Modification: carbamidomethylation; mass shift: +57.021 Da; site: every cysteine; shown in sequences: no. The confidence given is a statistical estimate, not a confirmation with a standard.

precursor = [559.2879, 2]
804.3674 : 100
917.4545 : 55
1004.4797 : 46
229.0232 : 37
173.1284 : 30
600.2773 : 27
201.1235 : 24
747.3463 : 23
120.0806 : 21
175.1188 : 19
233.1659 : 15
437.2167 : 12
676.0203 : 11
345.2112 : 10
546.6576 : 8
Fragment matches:
y1 +R 175.1188
y3 +FD 437.2167
y4 +Y 600.2773
y5 +F 747.3463
y6 +G 804.3674
y7 +L 917.4545
y8 +S 1004.4797
b2 +LS 201.1235
a2 173.1284
imm F 120.0806
First choice: LSLGFYFDR 99%
Modifications: none
Formula: C54H76N12O14
Precursor mass error: +0.8 ppm
Protein: Ferritin light chain (FTL, P02792)
Neutral mass: 1116.561 Da
Cleavage: one end was not made by the enzyme

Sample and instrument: Organism: Homo sapiens. Sample details: material: frontal cortex; clinical group: Alzheimer's disease. The proteins underwent trypsin digestion. Run on Orbitrap Eclipse, fragmented with HCD.